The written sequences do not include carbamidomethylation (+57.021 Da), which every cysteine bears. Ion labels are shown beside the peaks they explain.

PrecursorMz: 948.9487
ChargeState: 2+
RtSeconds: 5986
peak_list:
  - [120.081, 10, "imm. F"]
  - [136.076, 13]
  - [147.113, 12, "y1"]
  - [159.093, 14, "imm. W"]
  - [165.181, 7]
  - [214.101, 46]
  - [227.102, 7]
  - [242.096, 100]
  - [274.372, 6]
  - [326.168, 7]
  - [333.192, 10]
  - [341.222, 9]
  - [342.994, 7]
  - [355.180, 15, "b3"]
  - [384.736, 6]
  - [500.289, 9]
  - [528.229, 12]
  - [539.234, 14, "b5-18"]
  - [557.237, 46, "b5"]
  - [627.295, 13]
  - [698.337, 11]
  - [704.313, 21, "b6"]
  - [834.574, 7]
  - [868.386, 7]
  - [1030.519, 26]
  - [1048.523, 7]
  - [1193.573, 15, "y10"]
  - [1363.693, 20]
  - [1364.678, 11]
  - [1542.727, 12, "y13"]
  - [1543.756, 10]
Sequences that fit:
#1 PWASDFKDFQESSPQK (tentative, 55%)

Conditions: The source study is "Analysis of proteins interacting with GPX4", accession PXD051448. The biological material was derived from Homo sapiens. Proteins were subjected to digestion with trypsin. Instrument: LTQ Orbitrap; fragmentation: HCD.